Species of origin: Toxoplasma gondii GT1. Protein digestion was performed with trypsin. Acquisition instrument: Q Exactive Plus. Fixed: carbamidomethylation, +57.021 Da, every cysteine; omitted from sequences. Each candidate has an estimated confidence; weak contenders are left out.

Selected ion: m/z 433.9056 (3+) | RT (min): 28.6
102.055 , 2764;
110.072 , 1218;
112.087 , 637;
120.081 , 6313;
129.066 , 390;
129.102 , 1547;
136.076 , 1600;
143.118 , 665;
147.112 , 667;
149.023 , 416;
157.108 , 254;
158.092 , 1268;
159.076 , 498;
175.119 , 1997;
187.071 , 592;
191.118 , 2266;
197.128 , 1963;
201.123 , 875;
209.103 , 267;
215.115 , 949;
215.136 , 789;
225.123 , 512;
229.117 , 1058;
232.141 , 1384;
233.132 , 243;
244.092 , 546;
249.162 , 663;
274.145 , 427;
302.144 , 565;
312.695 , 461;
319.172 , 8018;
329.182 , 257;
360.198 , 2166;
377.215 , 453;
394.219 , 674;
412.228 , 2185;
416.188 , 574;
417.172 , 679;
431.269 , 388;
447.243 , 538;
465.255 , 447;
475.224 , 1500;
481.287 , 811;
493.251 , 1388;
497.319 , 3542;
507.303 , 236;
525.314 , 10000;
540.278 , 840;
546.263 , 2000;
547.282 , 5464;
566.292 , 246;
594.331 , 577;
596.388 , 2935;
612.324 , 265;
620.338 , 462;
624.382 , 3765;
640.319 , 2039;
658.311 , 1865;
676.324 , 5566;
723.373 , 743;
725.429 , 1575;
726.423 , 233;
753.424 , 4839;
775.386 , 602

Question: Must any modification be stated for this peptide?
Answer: Nope.

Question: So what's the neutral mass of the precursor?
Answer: (m/z − 1.00728) × 3 = 1298.695 Da.

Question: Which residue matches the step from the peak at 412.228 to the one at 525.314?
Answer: A gap of 113.086 fits leucine or isoleucine (L/I), residue mass 113.084.

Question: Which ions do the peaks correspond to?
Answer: 175.12 y1, 232.14 y2, 319.17 y3, 547.28 y5, 274.15 y5 2+, 676.32 y6, 775.39 y7, 412.23 b4, 525.31 b5, 624.38 b6, 312.70 b6 2+, 753.42 b7, 377.22 b7 2+, 157.11 y1-H2O, 158.09 y1-NH3, 215.12 y2-NH3, 302.14 y3-NH3, 416.19 y4-H2O, 417.17 y4-NH3, 658.31 y6-H2O, 394.22 b4-H2O, 507.30 b5-H2O, 497.32 a5, 596.39 a6, 725.43 a7, 159.08 internal-GT, 201.12 internal-VE-CO, 229.12 internal-VE, 102.06 imm E, 112.09 imm R-NH3

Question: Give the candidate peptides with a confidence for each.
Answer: RPGTLVEIDSGR, probability 0.99

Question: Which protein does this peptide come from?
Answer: Putative transmembrane protein (TGGT1_410370, S7VU98), residues 258 to 269.

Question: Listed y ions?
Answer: y1, y2, y3, y5, y6 and y7.

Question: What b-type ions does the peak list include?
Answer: b4, b5, b6 and b7.

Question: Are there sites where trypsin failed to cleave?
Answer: No missed cleavages.